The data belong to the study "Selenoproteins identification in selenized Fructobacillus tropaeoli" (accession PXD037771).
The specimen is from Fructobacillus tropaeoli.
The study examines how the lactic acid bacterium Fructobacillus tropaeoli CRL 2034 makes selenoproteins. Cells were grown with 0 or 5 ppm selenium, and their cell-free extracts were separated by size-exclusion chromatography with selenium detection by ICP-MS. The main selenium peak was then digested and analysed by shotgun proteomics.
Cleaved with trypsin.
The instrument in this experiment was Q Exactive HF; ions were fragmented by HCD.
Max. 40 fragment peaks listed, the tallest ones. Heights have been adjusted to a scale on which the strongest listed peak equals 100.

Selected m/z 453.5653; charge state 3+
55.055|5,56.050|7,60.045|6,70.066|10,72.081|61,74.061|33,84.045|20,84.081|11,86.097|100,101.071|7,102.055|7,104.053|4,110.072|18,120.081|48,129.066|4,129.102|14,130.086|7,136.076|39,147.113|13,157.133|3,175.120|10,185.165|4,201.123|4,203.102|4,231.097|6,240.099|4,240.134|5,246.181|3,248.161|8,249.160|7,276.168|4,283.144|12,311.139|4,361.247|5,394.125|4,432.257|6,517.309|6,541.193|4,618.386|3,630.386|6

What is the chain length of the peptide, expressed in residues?
Residues: 12.

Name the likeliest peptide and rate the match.
FYDDVTGTVITK
Est. probability: 0.99

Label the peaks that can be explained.
147.113 y1 | 74.061 y1++ | 248.161 y2 | 361.247 y3 | 618.386 y6 | 311.139 b2 | 541.193 b4 | 129.102 y1-H2O | 130.086 y1-NH3 | 283.144 a2 | 201.123 internal VT | 394.125 internal YDD | 72.081 immonium V | 84.081 immonium K-NH3 | 86.097 immonium L/I | 120.081 immonium F | 136.076 immonium Y

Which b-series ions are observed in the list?
b2 and b4.